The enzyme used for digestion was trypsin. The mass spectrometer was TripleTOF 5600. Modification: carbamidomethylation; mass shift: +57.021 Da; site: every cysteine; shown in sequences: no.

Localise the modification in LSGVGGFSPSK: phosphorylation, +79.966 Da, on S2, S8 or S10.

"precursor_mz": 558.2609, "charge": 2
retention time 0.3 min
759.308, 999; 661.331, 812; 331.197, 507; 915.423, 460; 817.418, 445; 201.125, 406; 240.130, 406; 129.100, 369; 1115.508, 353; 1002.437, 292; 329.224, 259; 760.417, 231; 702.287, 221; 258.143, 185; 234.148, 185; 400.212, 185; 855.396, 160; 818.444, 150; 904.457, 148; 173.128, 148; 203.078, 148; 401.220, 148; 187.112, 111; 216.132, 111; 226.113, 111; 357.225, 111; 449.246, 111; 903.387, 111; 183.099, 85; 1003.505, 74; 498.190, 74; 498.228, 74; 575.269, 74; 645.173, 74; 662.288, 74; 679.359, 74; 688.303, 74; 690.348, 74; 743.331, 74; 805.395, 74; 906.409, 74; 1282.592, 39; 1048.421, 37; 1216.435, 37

The peptide is LSGVGGFS(+79.97)PSK, with the modification on S8. It is S8, and not S10, that fits y(2) at 234.148 and y(3) at 331.197. Evidence: b(2) at 201.125, y(6) at 702.287 and y(7) at 759.308. Fits S8. Does not fit S2.

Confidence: very strong
Ion assignments: 234.148 -> y(2) | 331.197 -> y(3) | 498.190 -> y(4) | 702.287 -> y(6) | 759.308 -> y(7) | 1002.437 -> y(10) | 201.125 -> b(2) | 258.143 -> b(3) | 216.132 -> y(2)-H2O | 400.212 -> y(4)-H3PO4 | 661.331 -> y(7)-H3PO4 | 817.418 -> y(9)-H3PO4 | 904.457 -> y(10)-H3PO4 | 240.130 -> b(3)-H2O | 173.128 -> a(2) | 1115.508 -> prec